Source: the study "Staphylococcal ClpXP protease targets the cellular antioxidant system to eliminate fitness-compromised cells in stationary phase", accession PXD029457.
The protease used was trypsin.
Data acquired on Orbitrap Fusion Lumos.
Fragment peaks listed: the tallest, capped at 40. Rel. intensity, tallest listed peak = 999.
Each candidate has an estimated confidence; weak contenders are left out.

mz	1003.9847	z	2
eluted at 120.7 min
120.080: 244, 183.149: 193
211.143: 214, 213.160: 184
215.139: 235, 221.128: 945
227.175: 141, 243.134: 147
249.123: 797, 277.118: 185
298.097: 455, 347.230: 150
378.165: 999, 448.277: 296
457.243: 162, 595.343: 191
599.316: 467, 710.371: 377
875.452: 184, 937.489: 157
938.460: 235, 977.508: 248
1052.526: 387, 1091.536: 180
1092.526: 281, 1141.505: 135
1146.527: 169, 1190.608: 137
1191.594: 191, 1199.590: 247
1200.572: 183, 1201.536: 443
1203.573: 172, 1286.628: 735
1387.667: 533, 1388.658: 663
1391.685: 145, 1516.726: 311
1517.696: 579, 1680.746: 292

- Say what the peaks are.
  347.230,y3+ +SLK
448.277,y4+ +T
595.343,y5+ +F
710.371,y6+ +D
937.489,y8+ +NI
1052.526,y9+ +D
1199.590,y10+ +F
1286.628,y11+ +S
1387.667,y12+ +T
1516.726,y13+ +E
249.123,b2+ +TF
378.165,b3+ +E
221.128,a2+
215.139,int. EI-CO
243.134,int. EI
277.118,int. FE
120.080,immonium F
1388.658,y12+ M+1

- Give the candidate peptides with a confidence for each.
  TFEIETSFDNIDFTSLK
Assignment confidence: very high, 99%

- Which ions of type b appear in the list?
  b2 and b3.